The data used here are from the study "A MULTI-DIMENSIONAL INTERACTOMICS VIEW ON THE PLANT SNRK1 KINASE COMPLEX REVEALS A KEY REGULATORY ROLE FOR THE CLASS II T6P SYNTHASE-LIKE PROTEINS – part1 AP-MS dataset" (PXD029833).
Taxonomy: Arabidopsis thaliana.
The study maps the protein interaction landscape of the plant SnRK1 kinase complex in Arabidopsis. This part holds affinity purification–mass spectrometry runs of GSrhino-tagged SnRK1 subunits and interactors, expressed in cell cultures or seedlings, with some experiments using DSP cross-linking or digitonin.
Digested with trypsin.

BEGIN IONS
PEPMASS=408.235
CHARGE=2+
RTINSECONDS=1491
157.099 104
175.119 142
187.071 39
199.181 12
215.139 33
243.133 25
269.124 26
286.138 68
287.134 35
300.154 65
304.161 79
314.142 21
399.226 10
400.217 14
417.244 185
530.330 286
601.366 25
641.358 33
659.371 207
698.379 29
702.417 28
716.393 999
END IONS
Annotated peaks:
| m/z | ion |
|---|---|
| 157.099 | b2 |
| 175.119 | y1 |
| 187.071 | int GE |
| 215.139 | int EL-CO |
| 243.133 | int EL |
| 286.138 | b3 |
| 287.134 | y2-NH3 |
| 300.154 | int GEL |
| 304.161 | y2 |
| 399.226 | b4 |
| 400.217 | y3-NH3 |
| 417.244 | y3 |
| 530.330 | y4 |
| 641.358 | b6 |
| 659.371 | y5 |
| 698.379 | y6-H2O |
| 716.393 | y6 |
Best hit: VGELIER (0.99)
Modified residues: none
Monoisotopic mass: 814.4549 Da
Matched intensity: 95%
Backbone bonds with an ion: 6 of 6
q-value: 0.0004
Measured neutral mass: 814.455 Da
Order not fixed by the main ion series: none